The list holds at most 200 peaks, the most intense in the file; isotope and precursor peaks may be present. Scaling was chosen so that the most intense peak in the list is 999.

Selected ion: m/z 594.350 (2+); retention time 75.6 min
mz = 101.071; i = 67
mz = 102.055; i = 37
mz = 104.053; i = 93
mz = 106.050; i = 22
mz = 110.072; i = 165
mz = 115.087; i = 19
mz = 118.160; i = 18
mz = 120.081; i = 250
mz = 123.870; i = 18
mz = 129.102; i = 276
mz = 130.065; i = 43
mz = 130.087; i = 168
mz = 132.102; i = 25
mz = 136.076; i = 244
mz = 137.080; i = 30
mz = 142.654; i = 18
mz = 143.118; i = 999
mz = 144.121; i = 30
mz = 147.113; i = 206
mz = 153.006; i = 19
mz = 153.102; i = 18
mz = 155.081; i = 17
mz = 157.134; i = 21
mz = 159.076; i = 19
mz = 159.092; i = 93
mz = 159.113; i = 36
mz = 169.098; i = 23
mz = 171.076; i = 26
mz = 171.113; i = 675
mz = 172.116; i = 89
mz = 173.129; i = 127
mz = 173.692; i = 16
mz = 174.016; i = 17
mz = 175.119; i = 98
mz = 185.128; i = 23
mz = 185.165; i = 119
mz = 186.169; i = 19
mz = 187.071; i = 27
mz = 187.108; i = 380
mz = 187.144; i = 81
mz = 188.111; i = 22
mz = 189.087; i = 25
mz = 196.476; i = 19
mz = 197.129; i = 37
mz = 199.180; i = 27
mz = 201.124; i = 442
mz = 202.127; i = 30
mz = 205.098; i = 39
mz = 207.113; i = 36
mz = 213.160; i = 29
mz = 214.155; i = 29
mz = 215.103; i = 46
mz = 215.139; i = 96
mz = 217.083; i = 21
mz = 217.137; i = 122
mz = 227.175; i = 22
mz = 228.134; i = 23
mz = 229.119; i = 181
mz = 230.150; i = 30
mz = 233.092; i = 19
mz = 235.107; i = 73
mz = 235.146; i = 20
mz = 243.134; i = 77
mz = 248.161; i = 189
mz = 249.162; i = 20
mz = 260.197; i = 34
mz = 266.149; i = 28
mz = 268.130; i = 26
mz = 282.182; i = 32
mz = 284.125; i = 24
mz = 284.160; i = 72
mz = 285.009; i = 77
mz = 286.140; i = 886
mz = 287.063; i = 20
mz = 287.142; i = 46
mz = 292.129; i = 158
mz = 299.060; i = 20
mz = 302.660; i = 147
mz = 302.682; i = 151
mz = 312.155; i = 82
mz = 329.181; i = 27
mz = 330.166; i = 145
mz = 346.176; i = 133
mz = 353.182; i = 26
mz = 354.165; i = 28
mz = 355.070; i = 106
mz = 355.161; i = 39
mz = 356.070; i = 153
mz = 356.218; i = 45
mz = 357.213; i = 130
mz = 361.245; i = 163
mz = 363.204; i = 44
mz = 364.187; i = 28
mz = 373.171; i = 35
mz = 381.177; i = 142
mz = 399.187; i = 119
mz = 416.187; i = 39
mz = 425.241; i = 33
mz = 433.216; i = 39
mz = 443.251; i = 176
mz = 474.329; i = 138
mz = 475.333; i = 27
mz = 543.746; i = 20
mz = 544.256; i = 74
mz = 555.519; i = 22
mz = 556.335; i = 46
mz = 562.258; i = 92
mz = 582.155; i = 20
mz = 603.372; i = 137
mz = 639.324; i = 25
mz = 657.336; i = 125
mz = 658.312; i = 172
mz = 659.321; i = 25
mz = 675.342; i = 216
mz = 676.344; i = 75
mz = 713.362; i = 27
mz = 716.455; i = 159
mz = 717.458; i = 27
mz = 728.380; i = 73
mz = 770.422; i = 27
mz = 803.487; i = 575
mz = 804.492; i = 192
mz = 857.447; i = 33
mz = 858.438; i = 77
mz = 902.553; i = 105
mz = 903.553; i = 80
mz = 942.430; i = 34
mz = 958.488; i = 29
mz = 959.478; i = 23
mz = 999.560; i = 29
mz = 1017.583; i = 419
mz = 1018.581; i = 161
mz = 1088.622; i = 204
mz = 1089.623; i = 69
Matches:
1) VADVSLELLTK (prob. 99%)
Monoisotopic mass: 1186.6809 Da | Bonds covered: 10 of 10 | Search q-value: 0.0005 | Precursor neutral mass: 1186.685 Da | Stretches of unproven order: none
What each peak is:
102.055 Imm-E
129.102 y1-H2O
130.087 y1-NH3
143.118 a2
144.121 a2 isotope
147.113 y1
153.102 b2-H2O
159.076 int(AD-CO)
159.113 int(VS-CO)
169.098 int(VS-H2O)
171.113 b2
172.116 b2 isotope
173.129 int(SL-CO)
187.071 int(AD)
187.108 int(VS)
187.144 int(LT-CO)
188.111 int(VS) isotope
197.129 int(LT-H2O)
199.180 int(LL-CO)
201.124 int(SL)
202.127 int(SL) isotope
215.103 int(DV)
215.139 int(LT)
227.175 int(LL)
230.150 y2-H2O
243.134 int(LE)
248.161 y2
249.162 y2 isotope
268.130 b3-H2O
286.140 b3
287.142 b3 isotope
312.155 int(SLE-H2O)
330.166 int(SLE)
356.218 int(LEL)
361.245 y3
373.171 int(ADVS)
443.251 int(SLEL)
474.329 y4
475.333 y4 isotope
603.372 y5
716.455 y6
717.458 y6 isotope
803.487 y7
804.492 y7 isotope
902.553 y8
903.553 y8 isotope
1017.583 y9
1018.581 y9 isotope
1088.622 y10
1089.623 y10 isotope

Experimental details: Methodological study of metaproteomics on mouse faeces, assessing sample preparation (with or without low speed centrifugation to remove debris) and data analysis strategies such as metagenome-derived versus single-organism databases and one- versus two-step searches. Metaproteome results are compared with metagenome taxonomy and function. Experimental condition: organism: mouse gut metagenome; material: faeces. Proteins were digested with trypsin. Acquisition details: instrument Q Exactive HF, fragmentation HCD.